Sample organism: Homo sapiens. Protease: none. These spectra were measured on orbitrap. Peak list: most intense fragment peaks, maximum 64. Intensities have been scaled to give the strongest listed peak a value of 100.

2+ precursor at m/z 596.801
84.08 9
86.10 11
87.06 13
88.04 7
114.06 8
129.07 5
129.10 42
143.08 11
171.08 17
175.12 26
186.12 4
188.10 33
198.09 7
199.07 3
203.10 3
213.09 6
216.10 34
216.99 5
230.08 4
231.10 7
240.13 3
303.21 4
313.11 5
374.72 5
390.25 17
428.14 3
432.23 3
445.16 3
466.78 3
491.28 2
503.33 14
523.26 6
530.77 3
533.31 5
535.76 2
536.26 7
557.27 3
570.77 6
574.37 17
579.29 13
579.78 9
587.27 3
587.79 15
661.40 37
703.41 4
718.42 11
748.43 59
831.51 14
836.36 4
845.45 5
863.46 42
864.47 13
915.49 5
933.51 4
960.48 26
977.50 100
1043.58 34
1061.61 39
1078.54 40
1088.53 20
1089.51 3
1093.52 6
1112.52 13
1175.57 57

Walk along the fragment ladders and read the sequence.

Neutral precursor mass: 1191.587 Da, from m/z 596.801 at charge 2+.

From a start of water plus a proton (19.018), the y ions read from the C-terminal end:
y1 175.12: +156.10 = R
y2 303.21: +128.09 = K
y3 390.25: +87.04 = S
y4 503.33: +113.08 = L/I
y5 574.37: +71.04 = A
y6 661.40: +87.03 = S
y7 748.43: +87.03 = S
y8 863.46: +115.03 = D
y9 977.50: +114.04 = N
Between the last y ion and the whole peptide (MH+): 215.09 = a gap that could be N + T, or Q + S

b ions: N-terminus first, starting mass one proton (1.007):
b2 216.10: +215.09 = a gap that could be N + T, or Q + S
b4 445.16: +229.06 = a gap that could be D + N

What the steps support is <gap 215.09>NDSSALSKR; they leave the rest open. L = Leu or Ile.

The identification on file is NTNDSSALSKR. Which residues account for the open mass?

215.09 = NT (calculated 215.091)
Peptide mass: 1191.584 Da (calculated).

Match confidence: 0.99
Fragment matches: 84.08 immonium K-17, 86.10 immonium L/I, 87.06 a1, 88.04 immonium D, 175.12 y1, 188.10 a2, 198.09 b2-18, 199.07 b2-17, 216.10 b2, 230.08 ND internal, 303.21 y2, 313.11 b3-17, 374.72 y7(2+), 390.25 y3, 428.14 b4-17, 432.23 y8(2+), 445.16 b4, 503.33 y4, 530.77 y10-18(2+), 574.37 y5, 587.79 prec-18(2+), 661.40 y6, 748.43 y7, 845.45 y8-18, 863.46 y8, 960.48 y9-17, 977.50 y9